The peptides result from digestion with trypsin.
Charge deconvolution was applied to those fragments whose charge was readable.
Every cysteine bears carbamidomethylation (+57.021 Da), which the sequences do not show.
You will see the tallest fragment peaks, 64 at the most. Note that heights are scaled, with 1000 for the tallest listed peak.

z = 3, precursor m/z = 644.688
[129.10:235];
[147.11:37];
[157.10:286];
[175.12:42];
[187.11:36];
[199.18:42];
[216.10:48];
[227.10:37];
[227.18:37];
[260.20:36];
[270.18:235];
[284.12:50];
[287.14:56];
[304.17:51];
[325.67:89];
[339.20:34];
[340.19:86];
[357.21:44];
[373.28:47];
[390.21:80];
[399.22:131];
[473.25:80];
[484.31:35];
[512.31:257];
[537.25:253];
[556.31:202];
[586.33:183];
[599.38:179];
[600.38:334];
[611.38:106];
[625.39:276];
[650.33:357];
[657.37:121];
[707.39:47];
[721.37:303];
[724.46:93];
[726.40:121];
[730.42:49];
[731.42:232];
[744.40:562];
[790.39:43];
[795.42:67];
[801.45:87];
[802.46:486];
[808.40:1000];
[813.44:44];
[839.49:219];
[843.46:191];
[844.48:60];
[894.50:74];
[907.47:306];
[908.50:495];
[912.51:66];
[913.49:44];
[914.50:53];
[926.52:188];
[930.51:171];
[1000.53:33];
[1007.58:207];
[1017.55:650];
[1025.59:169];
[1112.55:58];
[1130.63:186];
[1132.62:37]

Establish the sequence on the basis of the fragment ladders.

For precursor m/z 644.688 and charge 3+: neutral mass 1931.042 Da.

y series, reading in from the C-terminus, initial value water plus a proton (19.018):
y1 175.12: +156.10 = R
y3 390.21: +215.09 = tentatively N + T, or Q + S, order unknown
y4 537.25: +147.04 = M(+15.99)
y5 650.33: +113.08 = L/I
y6 721.37: +71.04 = A
y7 808.40: +87.03 = S
y8 907.47: +99.07 = V
From the last y ion up to MH+: 1024.58 = a gap that this step does not resolve

b series read N-terminus first; origin at a proton (1.007):
b? 399.22: +398.21 = a gap that this step does not resolve
b? 512.31: +113.09 = L/I
b? 625.39: +113.08 = L/I
b? 724.46: +99.07 = V
b? 839.49: +115.03 = D
b? 926.52: +87.03 = S
b? 1025.59: +99.07 = V

Result: [398.21]LLVDSVVSALM(ox)[215.09]R, incomplete where a mass is shown. L stands for leucine or isoleucine, which have the same mass.

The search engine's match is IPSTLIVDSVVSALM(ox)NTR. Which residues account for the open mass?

Gap 398.21 -> IPST (398.217)
Gap 215.09 -> NT (215.091)
Its calculated mass is 1931.040 Da, and the precursor gives 1931.042.

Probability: 0.99
Peak identities:
808.40,y7
744.40,y7-CH4SO
908.50,b9-H2O
650.33,y5
907.47,y8
721.37,y6
625.39,b6
512.31,b5
537.25,y4
270.18,a3
839.49,b8
1007.58,b10-H2O
843.46,y8-CH4SO
926.52,b9
586.33,y5-CH4SO
1025.59,b10
399.22,b4
657.37,y6-CH4SO
611.38,int. PSTLIV
724.46,b7
325.67,y5²⁺
473.25,y4-CH4SO
390.21,y3
216.10,int. NT
357.21,int. VVSA
790.39,y7-H2O
199.18,int. LI-CO
175.12,y1
227.18,int. LI
187.11,int. SV
484.31,a5